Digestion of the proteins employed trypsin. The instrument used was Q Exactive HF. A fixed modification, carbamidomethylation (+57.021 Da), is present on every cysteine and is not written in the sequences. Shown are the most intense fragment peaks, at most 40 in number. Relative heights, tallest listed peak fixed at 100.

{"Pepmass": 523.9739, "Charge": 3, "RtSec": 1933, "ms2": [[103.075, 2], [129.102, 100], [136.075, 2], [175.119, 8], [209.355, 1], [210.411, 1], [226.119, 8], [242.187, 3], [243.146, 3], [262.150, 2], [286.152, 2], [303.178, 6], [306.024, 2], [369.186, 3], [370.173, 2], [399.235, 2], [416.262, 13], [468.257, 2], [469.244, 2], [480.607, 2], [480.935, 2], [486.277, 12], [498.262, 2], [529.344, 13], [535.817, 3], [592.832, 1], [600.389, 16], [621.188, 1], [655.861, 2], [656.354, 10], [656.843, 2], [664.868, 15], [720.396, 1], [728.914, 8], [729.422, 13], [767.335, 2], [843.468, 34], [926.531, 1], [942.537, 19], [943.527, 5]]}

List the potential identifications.
LKGSNKVNEALLQR
ID confidence: 99%

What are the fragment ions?
175.119 (y1), 242.187 (b2), 243.146 (int. NK), 286.152 (y2-NH3), 303.178 (y2), 399.235 (y3-NH3), 416.262 (y3), 486.277 (y13+++), 529.344 (y4), 535.817 (y9++), 600.389 (y5), 655.861 (y12-H2O++), 656.354 (y12-NH3++), 664.868 (y12++), 720.396 (y13-NH3++), 728.914 (y13++), 729.422 (y6), 843.468 (y7), 942.537 (y8)